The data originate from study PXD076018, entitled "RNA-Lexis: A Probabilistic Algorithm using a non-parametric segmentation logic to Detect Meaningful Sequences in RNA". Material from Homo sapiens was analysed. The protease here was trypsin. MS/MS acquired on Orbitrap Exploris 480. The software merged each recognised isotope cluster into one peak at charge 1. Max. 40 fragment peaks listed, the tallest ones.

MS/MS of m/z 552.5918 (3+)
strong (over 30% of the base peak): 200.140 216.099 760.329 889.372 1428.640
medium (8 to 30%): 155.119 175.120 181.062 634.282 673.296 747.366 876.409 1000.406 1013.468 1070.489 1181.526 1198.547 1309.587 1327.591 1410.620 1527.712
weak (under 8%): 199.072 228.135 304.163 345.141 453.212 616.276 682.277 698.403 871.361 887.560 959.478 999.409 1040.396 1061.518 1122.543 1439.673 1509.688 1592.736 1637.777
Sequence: [+57.0215]-AVTEQGHELSNEER (medium, 80%)
Peak labels:
* 1428.640 = y12
* 200.140 = a2
* 1527.712 = y13
* 1070.489 = y9
* 1198.547 = y10
* 1410.620 = y12-H2O
* 1013.468 = y8
* 876.409 = y7
* 747.366 = y6
* 634.282 = y5
* 1181.526 = y10-NH3
* 175.120 = y1
* 1327.591 = y11
* 1309.587 = y11-H2O
* 228.135 = b2
* 304.163 = y2
* 1509.688 = y13-H2O
* 616.276 = y5-H2O